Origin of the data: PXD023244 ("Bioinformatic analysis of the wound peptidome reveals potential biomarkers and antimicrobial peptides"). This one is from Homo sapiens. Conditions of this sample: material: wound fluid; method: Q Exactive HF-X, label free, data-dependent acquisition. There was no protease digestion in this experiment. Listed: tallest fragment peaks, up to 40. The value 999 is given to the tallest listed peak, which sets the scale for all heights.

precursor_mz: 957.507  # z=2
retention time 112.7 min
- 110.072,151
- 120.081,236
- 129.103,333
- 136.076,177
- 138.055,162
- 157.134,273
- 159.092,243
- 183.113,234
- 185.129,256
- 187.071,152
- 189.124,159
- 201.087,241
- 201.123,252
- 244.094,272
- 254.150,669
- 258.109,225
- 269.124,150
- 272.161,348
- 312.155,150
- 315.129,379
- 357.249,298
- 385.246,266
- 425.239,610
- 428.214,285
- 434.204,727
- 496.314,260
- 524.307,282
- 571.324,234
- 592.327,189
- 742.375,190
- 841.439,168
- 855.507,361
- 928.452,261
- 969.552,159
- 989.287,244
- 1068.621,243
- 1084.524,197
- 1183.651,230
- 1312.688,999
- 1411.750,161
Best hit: VTALWGKVNVDEVGGEALG
Confidence in the match: firm, 99%
Calculated monoisotopic mass: 1912.9894 Da; Intensity explained: 62%; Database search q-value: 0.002; Source protein: Hemoglobin subunit beta (HBB, P68871); Precursor neutral mass: 1912.999 Da
Fragment ions:
- b12, 1312.688
- b3-H2O, 254.150
- internal GGEA, 315.129
- b8, 855.507
- b3, 272.161
- a4, 357.249
- y5-H2O, 428.214
- internal AL-CO, 157.134
- internal GGE, 244.094
- b4, 385.246
- internal AL, 185.129
- b2, 201.123
- imm W, 159.092
- b10, 1068.621
- internal EA, 201.087
- b5, 571.324
- b2-H2O, 183.113
- b11, 1183.651
- internal GEA, 258.109
- b11^2+, 592.327
- b13, 1411.750
- y2, 189.124
- b9, 969.552
- internal GE, 187.071